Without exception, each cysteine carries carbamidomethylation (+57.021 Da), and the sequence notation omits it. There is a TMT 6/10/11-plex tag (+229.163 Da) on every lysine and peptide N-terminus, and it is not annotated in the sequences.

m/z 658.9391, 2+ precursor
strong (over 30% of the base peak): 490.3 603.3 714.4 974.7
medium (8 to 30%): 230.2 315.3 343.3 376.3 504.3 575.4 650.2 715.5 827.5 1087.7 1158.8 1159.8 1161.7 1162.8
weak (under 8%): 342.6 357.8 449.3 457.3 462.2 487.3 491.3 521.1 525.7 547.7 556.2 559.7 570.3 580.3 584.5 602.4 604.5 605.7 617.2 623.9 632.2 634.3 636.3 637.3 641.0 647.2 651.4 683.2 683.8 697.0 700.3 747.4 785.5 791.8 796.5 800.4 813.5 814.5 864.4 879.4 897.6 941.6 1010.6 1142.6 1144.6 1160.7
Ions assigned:
y1+ +K	376.3
y2+ +Q	504.3
y4+ +PI	714.4
y5+ +L	827.5
y6+ +F	974.7
b1+ +L	343.3
b2+ +F	490.3
b3+ +L	603.3
b5+ +PI	813.5
b6+ +Q	941.6
y2-NH3+	487.3
b5-NH3+	796.5
a1+	315.3
a3+	575.4
precursor-H2O++	650.2
b2+ M+1	491.3
b3+ M+1	604.5
y4+ M+1	715.5
b5+ M+1	814.5
First choice: LFLPIQK
ID confidence: high, 99%
Competing matches: none
Elemental formula: C59[13C]8H111N11[15N]2O13; Bond coverage: 5 of 6; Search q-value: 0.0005

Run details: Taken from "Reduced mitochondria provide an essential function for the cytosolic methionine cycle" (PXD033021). The material is from Paratrimastix pyriformis. The study maps the subcellular proteome of the free-living anaerobic flagellate Paratrimastix pyriformis, which has reduced mitochondria, using LOPIT. Differential centrifugation fractions were TMT-labelled, pooled into one multiplex and split into high-pH reversed-phase fractions, to assign proteins to organelles including those of one-carbon folate metabolism. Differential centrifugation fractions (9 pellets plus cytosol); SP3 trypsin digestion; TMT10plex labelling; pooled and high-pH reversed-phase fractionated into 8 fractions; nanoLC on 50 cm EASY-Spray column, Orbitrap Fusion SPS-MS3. Digestion protease: trypsin. Acquisition details: instrument Orbitrap Fusion, fragmentation CID. Expect fragment mass errors of up to 0.5 m/z.